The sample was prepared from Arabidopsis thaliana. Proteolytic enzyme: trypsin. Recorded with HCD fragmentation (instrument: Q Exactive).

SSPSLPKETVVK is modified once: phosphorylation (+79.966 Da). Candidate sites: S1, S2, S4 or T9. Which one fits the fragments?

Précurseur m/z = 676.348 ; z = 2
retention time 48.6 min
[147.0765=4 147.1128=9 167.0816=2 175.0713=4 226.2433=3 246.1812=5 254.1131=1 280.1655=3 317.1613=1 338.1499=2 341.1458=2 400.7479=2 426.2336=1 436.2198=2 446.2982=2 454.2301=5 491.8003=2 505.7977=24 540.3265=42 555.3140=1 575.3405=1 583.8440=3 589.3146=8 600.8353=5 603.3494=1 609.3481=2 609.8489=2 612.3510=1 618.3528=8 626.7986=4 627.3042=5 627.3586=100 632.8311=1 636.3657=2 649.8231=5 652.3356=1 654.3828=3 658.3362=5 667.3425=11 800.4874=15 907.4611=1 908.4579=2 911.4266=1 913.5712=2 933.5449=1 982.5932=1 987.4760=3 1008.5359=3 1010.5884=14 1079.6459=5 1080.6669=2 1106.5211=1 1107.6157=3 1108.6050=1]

Ion evidence (b2 at 175.0713 and y10^2+ at 589.3146) fits S4, not S2. The fragment evidence, b2 at 175.0713, y10^2+ at 589.3146 and y11^2+ at 632.8311, agrees with S4 but not with S1. The evidence from y7^2+ at 400.7479, y7 at 800.4874 and y8 at 913.5712 fits S4 and not T9. The position is S4, as in SSPS(+79.97)LPKETVVK.

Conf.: very strong
Assigned peaks:
  147.1128 y1 +K
  246.1812 y2 +V
  446.2982 y4 +TV
  575.3405 y5 +E
  800.4874 y7 +PK
  400.7479 y7^2+
  913.5712 y8 +L
  589.3146 y10^2+ +PS(+79.97)
  632.8311 y11^2+ +S
  175.0713 b2 +SS
  1106.5211 b10
  982.5932 y9-98
  491.8003 y9-98^2+
  1079.6459 y10-98
  540.3265 y10-98^2+
  583.8440 y11-98^2+
  254.1131 b3-18
  341.1458 b4-98
  454.2301 b5-98
  1008.5359 b10-98
  147.0765 a2
  627.3586 prec-98^2+
  667.3425 prec-18^2+
  555.3140 internal PKETV
  654.3828 internal PKETVV